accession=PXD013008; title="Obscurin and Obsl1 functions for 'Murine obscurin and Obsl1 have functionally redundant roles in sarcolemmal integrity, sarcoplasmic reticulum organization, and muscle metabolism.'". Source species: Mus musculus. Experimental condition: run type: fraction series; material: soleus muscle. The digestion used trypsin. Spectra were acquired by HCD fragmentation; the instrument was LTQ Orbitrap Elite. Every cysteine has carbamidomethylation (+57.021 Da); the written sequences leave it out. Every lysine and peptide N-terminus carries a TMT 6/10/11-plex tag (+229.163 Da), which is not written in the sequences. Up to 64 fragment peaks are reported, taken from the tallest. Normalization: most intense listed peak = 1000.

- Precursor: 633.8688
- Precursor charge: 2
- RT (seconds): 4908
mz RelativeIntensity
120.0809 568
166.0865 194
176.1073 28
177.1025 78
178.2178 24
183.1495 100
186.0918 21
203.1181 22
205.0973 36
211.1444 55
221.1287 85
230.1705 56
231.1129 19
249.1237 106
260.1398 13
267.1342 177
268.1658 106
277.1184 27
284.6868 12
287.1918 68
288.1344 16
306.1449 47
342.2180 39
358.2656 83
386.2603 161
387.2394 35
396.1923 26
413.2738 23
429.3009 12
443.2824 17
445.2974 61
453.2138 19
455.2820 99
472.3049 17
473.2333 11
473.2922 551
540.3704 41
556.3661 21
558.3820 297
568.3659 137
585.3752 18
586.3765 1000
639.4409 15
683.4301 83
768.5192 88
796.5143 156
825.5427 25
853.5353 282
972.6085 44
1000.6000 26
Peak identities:
| m/z | ion |
|---|---|
| 166.0865 | y1 |
| 267.1342 | y2 |
| 287.1918 | b1 |
| 386.2603 | b2 |
| 473.2922 | b3 |
| 586.3765 | b4 |
| 683.4301 | b5 |
| 796.5143 | b6 |
| 853.5353 | b7 |
| 1000.6000 | b8 |
| 249.1237 | y2-H2O |
| 396.1923 | y3-H2O |
| 453.2138 | y4-H2O |
| 455.2820 | b3-H2O |
| 568.3659 | b4-H2O |
| 358.2656 | a2 |
| 445.2974 | a3 |
| 558.3820 | a4 |
| 768.5192 | a6 |
| 825.5427 | a7 |
| 972.6085 | a8 |
| 177.1025 | GF-CO internal |
| 183.1495 | LP-CO internal |
| 205.0973 | GF internal |
| 211.1444 | LP internal |
| 268.1658 | PLG internal |
| 288.1344 | GFT-H2O internal |
| 306.1449 | GFT internal |
| 120.0809 | F immonium |
| 230.1705 | tag ion |
Match: GVSLPLGFTF
Chance of being right: 99%
Elemental formula: C59[13C]4H96N11[15N]O15
Calculated mass: 1265.7223 Da
Precursor mass error: +0.6 ppm
Intensity explained: 90%
Protein's organism: Mus musculus